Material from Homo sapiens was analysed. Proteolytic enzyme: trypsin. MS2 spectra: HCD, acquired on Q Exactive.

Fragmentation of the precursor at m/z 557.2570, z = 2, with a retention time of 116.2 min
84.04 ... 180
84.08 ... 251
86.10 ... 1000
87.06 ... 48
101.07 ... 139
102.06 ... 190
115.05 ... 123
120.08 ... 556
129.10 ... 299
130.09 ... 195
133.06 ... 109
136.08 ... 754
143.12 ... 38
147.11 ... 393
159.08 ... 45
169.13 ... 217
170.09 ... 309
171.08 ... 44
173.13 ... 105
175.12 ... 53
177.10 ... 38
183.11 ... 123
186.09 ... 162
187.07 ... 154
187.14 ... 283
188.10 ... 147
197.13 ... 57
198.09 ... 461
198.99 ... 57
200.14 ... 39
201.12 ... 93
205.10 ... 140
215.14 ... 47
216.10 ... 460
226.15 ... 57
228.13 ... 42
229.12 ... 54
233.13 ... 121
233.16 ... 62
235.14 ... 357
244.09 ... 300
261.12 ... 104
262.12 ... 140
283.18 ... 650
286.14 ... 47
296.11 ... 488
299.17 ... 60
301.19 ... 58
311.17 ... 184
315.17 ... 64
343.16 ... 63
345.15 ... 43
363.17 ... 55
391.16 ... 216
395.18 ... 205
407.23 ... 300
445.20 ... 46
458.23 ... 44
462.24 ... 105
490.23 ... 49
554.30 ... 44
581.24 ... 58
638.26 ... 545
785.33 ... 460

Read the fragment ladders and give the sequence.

Neutral precursor mass: 1112.499 Da, from m/z 557.2570 at charge 2+.

The y ladder begins at 19.018 (water plus a proton) and is read from the C-terminus:
y1 147.11: +128.09 = K
y2 296.11: +149.00 = C(+45.99)
y3 395.18: +99.07 = V
y(n) 581.24: +186.06 = a gap, perhaps W, or A + D, or E + G
y(n) 638.26: +57.02 = G
y(n) 785.33: +147.07 = F
Beyond the last y ion, up to the whole peptide (MH+): 328.18 = residues left unassigned

The b ions, taken from the N-terminus, build up from a proton (1.007):
b(n) 115.05: +114.04 = a mass that would fit N, or G + G
b(n) 216.10: +101.05 = T

Across the two ladders, b 216.10 to the complement of y 785.33: 113.08 = L/I

From these steps alone: [114.04]TLFG[186.06]VC(+45.99)K. Any L could be I.

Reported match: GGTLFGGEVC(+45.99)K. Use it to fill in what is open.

114.04 Da is GG, whose residues add up to 114.043.
186.06 Da is GE, whose residues add up to 186.064.
The peptide's calculated mass is 1112.499 Da.

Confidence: 0.99
Ion assignments:
86.10  Imm-L/I
120.08  Imm-F
638.26  y6
296.11  y2
198.09  b3-H2O
785.33  y7
216.10  b3
147.11  y1
244.09  GGE internal
129.10  y1-H2O
187.14  TL-CO internal
84.08  Imm-K-NH3
391.16  FGGE internal
395.18  y3
130.09  y1-NH3
102.06  Imm-E
311.17  b4-H2O
84.04  Imm-E-H2O
187.07  GE internal
188.10  a3
262.12  FGG internal
205.10  FG internal
115.05  b2
201.12  EV-CO internal
343.16  GGEV internal
581.24  y5
197.13  TL-H2O internal
229.12  EV internal
87.06  a2
215.14  TL internal
286.14  GEV internal
159.08  GT internal
458.23  b5-H2O
177.10  FG-CO internal